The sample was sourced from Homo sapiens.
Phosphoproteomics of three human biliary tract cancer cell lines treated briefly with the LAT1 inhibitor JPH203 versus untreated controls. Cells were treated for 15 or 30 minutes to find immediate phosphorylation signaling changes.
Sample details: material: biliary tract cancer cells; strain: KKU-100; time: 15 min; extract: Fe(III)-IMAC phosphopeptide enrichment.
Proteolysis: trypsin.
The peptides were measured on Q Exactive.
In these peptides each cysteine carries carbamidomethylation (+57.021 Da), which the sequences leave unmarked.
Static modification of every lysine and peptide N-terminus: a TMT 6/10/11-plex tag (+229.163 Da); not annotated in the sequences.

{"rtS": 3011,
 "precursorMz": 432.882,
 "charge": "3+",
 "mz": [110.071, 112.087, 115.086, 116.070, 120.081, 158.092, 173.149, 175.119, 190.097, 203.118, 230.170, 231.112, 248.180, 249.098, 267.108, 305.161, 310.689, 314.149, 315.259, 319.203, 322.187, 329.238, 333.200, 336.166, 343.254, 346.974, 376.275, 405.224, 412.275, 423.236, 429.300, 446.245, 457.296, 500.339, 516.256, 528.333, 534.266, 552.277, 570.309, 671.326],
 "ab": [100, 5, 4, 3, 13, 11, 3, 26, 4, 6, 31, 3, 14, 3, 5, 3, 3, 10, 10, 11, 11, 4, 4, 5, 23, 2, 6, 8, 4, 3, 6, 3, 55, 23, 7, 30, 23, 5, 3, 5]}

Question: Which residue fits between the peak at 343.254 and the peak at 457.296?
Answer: Difference 114.042, in line with asparagine (N) (residue mass 114.043).

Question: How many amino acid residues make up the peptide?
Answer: Peptide length = 8 residues.

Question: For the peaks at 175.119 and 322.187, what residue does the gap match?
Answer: The gap equals 147.068 and corresponds to phenylalanine (F), which has a residue mass of 147.068.

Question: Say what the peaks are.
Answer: 175.119 -> y1; 322.187 -> y2; 343.254 -> b1; 457.296 -> b2; 528.333 -> b3; 333.200 -> b4^2; 158.092 -> y1-17; 305.161 -> y2-17; 405.224 -> y3-98; 203.118 -> y3-98^2; 534.266 -> y4-98; 671.326 -> y5-98; 336.166 -> y5-98^2; 315.259 -> a1; 429.300 -> a2; 500.339 -> a3; 249.098 -> internal HE-18; 267.108 -> internal HE; 110.071 -> imm H; 112.087 -> imm R-17; 120.081 -> imm F; 230.170 -> cleaved tag

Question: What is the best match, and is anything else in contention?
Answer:
#1 LNAHET[Phospho]FR (almost certain)

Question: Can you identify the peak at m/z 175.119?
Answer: The peak at m/z 175.119 belongs to y1, i.e. the last residue (R), charge 1+.